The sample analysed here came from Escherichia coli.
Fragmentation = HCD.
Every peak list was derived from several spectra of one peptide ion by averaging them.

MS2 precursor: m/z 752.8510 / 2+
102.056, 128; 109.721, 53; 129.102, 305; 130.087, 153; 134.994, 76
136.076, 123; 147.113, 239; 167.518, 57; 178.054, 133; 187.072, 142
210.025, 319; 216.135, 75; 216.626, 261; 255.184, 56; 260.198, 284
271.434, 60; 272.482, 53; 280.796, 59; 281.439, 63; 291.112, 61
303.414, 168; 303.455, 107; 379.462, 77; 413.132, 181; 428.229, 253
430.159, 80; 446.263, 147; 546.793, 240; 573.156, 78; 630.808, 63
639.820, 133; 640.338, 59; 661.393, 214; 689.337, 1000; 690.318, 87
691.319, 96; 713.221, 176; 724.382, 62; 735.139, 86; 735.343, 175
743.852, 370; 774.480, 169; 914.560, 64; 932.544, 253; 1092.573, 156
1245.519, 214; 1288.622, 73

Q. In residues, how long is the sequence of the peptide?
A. Residue count: 14.

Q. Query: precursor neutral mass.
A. Using (m/z − 1.00728) × 2, the mass is 1503.687 Da.

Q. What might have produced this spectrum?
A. {"Q(-17.03)DGEC(+57.02)GTLSKGELK": "99%"}

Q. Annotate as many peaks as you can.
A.
102.056 → imm(E)
129.102 → y1-18
130.087 → y1-17
147.113 → y1
187.072 → internal GE
216.135 → internal SK
260.198 → y2
413.132 → b4
446.263 → y4
546.793 → y10^2
573.156 → b5
630.808 → y12-18^2
639.820 → y12^2
661.393 → y6
713.221 → b7-18
743.852 → prec-18^2
774.480 → y7
932.544 → y9
1092.573 → y10
1245.519 → b12

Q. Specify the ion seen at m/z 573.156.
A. m/z 573.156, ion b5, the first 5 residues (QDGEC), charge 1+.